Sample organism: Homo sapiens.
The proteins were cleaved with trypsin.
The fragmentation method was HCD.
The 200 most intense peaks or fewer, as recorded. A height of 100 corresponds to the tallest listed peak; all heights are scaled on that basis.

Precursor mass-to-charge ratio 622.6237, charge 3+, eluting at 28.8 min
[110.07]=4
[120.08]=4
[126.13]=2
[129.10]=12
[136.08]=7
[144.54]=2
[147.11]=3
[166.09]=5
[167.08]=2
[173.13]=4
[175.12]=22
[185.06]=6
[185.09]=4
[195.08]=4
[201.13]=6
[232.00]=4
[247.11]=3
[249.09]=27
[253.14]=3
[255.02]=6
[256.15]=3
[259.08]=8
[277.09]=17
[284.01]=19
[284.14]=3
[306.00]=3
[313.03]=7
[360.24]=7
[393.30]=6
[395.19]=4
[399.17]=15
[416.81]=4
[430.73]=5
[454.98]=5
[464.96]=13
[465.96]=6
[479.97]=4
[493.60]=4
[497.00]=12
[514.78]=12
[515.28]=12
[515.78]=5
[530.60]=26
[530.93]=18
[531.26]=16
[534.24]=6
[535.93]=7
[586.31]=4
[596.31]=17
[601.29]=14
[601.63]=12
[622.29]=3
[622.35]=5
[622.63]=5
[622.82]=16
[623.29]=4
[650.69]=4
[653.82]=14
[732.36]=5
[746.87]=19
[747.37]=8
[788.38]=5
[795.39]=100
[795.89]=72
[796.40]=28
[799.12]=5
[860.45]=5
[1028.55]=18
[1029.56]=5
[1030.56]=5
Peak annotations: {"175.12": "y1", "360.24": "y3", "732.36": "y6", "860.45": "y7", "430.73": "y7++", "1028.55": "y9", "514.78": "y9++", "596.31": "y10++", "653.82": "y11++", "746.87": "y12++", "795.39": "y13++", "530.60": "y13+++", "277.09": "b2", "259.08": "b2-H2O", "249.09": "a2", "601.29": "precursor-CH4SO+++", "256.15": "int PW-CO", "284.14": "int PW", "399.17": "int PWD", "136.08": "immonium Y", "530.93": "y13+++ isotope", "601.63": "precursor-CH4SO+++ isotope", "747.37": "y12++ isotope", "795.89": "y13++ isotope", "796.40": "y13++ 2nd isotope", "1029.56": "y9 isotope", "1030.56": "y9 2nd isotope"}
Candidates:
  M(ox)EPWDYPAKQEDKGR 99%
Molecular formula: C81H120N22O27S
Protein's organism: Homo sapiens
Measured neutral mass: 1864.849 Da
Residues whose order the peaks leave open: M1-E2, P7-A8, Q10-D12, K13-G14